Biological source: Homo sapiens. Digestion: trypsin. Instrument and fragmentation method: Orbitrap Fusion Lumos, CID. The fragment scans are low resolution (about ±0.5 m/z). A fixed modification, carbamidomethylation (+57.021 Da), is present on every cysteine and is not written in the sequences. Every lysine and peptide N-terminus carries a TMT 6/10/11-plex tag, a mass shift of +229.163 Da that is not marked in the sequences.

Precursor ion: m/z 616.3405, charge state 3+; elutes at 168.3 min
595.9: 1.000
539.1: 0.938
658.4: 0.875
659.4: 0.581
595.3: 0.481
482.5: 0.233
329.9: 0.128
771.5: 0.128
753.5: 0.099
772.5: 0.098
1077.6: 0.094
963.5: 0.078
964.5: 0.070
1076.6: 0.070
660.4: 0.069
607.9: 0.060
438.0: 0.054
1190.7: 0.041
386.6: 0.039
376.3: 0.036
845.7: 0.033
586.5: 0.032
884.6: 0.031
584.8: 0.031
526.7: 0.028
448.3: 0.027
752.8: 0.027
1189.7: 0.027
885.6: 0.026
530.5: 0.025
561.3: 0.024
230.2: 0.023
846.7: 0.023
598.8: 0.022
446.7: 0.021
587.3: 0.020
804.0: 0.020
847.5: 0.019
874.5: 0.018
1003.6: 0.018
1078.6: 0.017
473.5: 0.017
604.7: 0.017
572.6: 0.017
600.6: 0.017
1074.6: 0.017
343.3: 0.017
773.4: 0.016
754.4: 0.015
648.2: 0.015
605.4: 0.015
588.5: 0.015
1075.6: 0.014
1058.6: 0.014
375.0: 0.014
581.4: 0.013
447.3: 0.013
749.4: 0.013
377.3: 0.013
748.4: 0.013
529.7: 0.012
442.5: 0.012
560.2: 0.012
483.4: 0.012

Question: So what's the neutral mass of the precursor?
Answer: Subtract 1.00728 from the m/z and multiply the result by 3: 1846.000 Da.

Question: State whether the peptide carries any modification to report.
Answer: No.

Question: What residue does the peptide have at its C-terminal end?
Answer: Residue: arginine (R).

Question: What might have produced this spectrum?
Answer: {"FNQESGALIPLCLR": "99%"}

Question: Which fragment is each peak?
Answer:
mz,ion
329.9,y5²⁺
448.3,y3
482.5,b7²⁺
539.1,b8²⁺
561.3,y4
586.5,b9-H2O²⁺
595.3,b9²⁺
658.4,y5
753.5,y6-H2O
754.4,y6-H2O isotope
771.5,y6
884.6,y7
963.5,b7
1076.6,b8
1189.7,b9